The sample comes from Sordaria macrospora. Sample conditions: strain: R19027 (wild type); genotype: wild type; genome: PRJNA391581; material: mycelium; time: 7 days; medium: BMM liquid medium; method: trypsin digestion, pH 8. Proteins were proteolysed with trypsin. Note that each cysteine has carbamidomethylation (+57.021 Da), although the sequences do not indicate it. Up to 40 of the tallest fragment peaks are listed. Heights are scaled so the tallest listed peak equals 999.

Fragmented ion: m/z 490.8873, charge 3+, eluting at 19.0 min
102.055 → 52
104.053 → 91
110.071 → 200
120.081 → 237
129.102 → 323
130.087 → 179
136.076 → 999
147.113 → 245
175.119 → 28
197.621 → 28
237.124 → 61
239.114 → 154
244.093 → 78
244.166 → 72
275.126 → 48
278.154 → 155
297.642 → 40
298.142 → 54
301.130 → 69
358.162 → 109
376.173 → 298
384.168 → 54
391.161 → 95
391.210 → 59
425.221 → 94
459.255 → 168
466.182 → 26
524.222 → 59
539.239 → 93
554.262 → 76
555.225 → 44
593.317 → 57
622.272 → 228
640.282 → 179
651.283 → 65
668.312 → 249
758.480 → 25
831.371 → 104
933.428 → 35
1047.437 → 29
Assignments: 136.076 imm Y, 129.102 y1-H2O, 376.173 b3, 668.312 y5, 147.113 y1, 120.081 imm F, 622.272 b5-H2O, 110.071 imm H, 640.282 b5, 130.087 y1-NH3, 278.154 y2, 239.114 b2, 358.162 b3-H2O, 831.371 y6, 391.161 int(NEF), 425.221 y3, 539.239 b4, 104.053 imm M, 244.093 int(NE), 554.262 y4, 301.130 int(HY), 651.283 y5-NH3, 102.055 imm E, 275.126 int(HH)
First choice: THHYTYNEFMK, very high, 99%
Formula: C67H91N17O19S
Mass error: +0.2 ppm
Explained intensity: 84%
Bonds covered: 9 of 10
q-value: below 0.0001
Protein match: Enoyl reductase (ER) domain-containing protein (SMACR_00250, A0A8S9A423)
Observed mass: 1469.640 Da
Order taken from the database: T1-H2